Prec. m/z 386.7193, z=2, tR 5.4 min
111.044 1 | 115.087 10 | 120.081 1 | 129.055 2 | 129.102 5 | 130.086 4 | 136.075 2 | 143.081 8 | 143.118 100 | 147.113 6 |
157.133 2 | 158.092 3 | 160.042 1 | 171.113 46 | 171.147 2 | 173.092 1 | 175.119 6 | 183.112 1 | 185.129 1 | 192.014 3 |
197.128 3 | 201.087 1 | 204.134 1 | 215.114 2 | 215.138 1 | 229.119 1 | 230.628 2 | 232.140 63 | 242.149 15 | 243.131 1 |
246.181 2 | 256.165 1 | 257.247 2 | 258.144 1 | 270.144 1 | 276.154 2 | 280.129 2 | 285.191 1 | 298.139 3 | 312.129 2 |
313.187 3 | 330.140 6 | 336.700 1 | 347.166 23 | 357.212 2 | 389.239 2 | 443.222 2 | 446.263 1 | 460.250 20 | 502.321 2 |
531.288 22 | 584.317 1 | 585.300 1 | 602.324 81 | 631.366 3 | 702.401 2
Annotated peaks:
ion	m/z
a2	143.118
y6	602.324
y2	232.140
b2	171.113
y3	347.166
y5	531.288
y4	460.250
b3	242.149
internal AA-CO	115.087
internal AA	143.081
y3-NH3	330.140
y1	175.119
y1-NH3	158.092
b4	313.187
y4-NH3	443.222
internal AI-CO	157.133
y4²⁺	230.628
y2-NH3	215.114
y6-NH3	585.300
a4	285.191
internal AI	185.129
internal AAI	256.165
internal IN(deam)	229.119
ID: AVAAIN(deam)GR - confident
Modifications: deamidation on N6 | Error: +0.2 ppm | Intensity explained: 86% | Bonds covered: 6 of 7 | Protein's organism: Dictyostelium discoideum

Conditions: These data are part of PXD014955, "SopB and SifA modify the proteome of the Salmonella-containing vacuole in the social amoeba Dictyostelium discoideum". Species in the dataset: Dictyostelium discoideum and Salmonella enterica subsp. enterica serovar Typhimurium str. 14028S. Cleavage enzyme: trypsin. Spectra from Q Exactive, fragmentation method HCD.